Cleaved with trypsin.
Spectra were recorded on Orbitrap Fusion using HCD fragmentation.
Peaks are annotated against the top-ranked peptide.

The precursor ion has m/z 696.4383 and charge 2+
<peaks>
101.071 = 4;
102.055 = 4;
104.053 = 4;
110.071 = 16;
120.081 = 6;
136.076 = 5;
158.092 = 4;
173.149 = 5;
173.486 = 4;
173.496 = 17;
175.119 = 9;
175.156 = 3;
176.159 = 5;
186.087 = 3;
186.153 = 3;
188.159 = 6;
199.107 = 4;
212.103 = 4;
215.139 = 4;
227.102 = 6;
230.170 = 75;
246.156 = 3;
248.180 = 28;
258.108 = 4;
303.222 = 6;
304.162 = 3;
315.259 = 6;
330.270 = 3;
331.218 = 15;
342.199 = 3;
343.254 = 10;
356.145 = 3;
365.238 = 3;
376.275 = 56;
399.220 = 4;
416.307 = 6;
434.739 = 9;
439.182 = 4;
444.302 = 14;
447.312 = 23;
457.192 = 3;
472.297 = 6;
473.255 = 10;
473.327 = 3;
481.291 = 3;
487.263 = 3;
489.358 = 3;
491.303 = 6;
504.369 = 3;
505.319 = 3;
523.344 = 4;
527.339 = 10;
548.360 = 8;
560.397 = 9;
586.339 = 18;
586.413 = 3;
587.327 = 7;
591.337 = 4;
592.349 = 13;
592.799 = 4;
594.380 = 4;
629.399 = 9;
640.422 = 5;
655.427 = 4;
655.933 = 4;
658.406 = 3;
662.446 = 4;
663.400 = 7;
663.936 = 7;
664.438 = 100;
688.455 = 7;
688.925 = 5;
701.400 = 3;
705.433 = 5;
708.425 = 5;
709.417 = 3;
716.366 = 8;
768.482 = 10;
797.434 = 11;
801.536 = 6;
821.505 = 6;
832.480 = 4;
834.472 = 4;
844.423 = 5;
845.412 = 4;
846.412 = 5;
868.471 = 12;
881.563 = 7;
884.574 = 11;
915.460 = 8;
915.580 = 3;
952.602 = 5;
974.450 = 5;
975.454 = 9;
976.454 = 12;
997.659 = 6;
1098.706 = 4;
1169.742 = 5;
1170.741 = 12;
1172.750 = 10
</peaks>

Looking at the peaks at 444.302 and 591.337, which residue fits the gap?
Taking the difference yields 147.035, in agreement with methionine (M) with oxidation, residue mass 147.035.

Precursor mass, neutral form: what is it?
1390.862 Da, which is the difference m/z − 1.00728 multiplied by 2.

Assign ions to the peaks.
376.275  y1
447.312  y2
560.397  y3
688.455  y4
801.536  y5
331.218  b1
444.302  b2
591.337  b3
832.480  b5
884.574  y6-64
997.659  y7-64
527.339  b3-64
640.422  b4-64
768.482  b5-64
881.563  b6-64
952.602  b7-64
303.222  a1
416.307  a2
664.438  parent-64^2
101.071  imm(Q)
104.053  imm(M)
230.170  cleaved tag

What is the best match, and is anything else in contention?
(+229.16)-TLM(+15.99)LQIAK(+229.16)
Match probability: 99%
Apparently also in the isolation window: (+229.16)-QDLPNAMNAAEITDK(+229.16) (3+, m/z 697.04): b2 473.255, y2 491.303, b3 586.339, y3 592.349, y4 705.433, b5 797.434, y5 834.472, b6 868.471